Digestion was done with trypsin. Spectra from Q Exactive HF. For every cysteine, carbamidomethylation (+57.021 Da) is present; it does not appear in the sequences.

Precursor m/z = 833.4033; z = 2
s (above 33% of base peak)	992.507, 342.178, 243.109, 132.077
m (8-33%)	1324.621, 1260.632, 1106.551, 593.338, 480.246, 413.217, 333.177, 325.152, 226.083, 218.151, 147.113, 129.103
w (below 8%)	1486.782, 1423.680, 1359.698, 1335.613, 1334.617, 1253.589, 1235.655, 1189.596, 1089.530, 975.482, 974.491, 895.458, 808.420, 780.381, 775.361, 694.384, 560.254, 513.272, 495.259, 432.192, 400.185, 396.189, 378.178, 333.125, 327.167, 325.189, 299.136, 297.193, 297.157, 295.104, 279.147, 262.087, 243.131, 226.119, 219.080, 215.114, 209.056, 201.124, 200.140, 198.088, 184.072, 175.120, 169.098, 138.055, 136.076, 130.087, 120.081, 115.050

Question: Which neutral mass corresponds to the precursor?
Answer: 1664.792 Da, i.e. (m/z − 1.00728) × 2.

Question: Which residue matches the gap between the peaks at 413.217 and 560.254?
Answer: The match is methionine (M) with oxidation: gap 147.037, residue mass 147.035.

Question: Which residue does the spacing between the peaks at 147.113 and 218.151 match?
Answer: Gap of 71.038 observed, consistent with residue mass 71.037 for alanine (A).

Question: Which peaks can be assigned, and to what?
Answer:
Imm-F 120.08
y1-18 129.10
y1-17 130.09
y1 147.11
y2-18 200.14
y2-17 201.12
a2 215.11
y2 218.15
int. AM[Oxidation] 219.08
b2-17 226.08
b2 243.11
int. M[Oxidation]N 262.09
int. NPS 299.14
b3-17 325.15
int. AM[Oxidation]N 333.13
y3 333.18
b3 342.18
b4-17 396.19
int. PSNT 400.19
b4 413.22
int. VAM[Oxidation]N 432.19
y4 480.25
b5 560.25
y5 593.34
y6 694.38
y7 808.42
y8 895.46
y9-18 974.49
y9-17 975.48
y9 992.51
y10-17 1089.53
y10 1106.55
y11 1253.59
y12-64 1260.63
y12 1324.62
y13-64 1359.70
y13 1423.68

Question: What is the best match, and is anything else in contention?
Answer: NQVAM[Oxidation]NPSNTIFDAK (0.99)

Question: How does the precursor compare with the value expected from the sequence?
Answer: The calculated value is m/z 833.3987, and the resulting error is +5.5 ppm.

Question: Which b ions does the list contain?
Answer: b2, b3, b4 and b5.

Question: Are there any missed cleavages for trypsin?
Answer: Missed cleavages: none.